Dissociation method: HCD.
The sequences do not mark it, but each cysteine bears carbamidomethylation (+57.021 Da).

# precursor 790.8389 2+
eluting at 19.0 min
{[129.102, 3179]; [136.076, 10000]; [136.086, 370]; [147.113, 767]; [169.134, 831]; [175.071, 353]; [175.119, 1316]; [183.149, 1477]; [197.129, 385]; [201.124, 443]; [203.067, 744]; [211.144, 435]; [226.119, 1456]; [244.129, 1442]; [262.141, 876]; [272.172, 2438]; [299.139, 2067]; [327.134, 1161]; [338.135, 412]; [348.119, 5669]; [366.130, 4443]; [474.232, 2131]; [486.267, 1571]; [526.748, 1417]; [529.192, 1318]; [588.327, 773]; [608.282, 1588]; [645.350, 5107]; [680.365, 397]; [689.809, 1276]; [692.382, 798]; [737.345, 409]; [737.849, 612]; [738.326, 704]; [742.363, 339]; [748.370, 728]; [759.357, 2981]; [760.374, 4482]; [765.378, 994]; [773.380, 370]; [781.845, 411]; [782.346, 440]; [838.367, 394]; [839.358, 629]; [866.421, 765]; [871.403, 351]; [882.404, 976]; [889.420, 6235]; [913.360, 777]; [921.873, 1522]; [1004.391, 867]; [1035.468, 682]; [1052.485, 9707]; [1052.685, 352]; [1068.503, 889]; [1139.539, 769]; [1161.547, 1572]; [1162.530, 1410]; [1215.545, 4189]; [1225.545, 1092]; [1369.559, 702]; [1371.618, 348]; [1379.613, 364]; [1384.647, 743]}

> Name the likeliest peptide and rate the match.
DSYYYEDGGMKPR (0.99)

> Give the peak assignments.
mz,ion
175.119,y1
272.172,y2
588.327,y5
645.350,y6
760.374,y7
889.420,y8
1052.485,y9
526.748,y9^2
1215.545,y10
608.282,y10^2
689.809,y11^2
203.067,b2
366.130,b3
529.192,b4
742.363,y7-H2O
871.403,y8-H2O
348.119,b3-H2O
175.071,a2
338.135,a3
299.139,int. YY-CO
327.134,int. YY
136.076,Imm-Y

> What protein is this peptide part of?
Coiled-coil domain-containing protein 50 (CCDC50, Q8IVM0), residues 142 to 154.

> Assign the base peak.
The m/z 136.076 peak is Imm-Y, meaning the immonium ion of tyrosine.